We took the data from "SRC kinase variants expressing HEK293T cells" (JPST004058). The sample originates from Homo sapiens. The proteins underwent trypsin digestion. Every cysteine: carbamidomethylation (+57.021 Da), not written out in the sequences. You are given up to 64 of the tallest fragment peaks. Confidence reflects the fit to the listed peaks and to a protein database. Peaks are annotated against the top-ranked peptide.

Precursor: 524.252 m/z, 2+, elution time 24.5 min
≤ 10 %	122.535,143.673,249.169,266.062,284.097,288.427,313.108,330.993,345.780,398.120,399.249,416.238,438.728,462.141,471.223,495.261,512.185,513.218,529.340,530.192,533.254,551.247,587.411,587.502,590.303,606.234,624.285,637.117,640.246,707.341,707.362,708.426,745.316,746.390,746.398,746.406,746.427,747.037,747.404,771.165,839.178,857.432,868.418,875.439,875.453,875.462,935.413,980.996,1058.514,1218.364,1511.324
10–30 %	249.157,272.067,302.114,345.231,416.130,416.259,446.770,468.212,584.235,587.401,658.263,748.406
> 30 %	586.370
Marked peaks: y3 +LGR 345.23; y4 +A 416.26; y5 +L 529.34; y6 +G 586.37; y7 +C 746.40; y8 +E 875.44; y8-18 857.43
Top candidate: GDECGLALGR (very strong)
PTMs: only the fixed ones
Molecular formula: C41H70N14O16S
Theoretical neutral mass: 1046.4815 Da
Bonds covered: 6 of 9
Observed mass: 1046.489 Da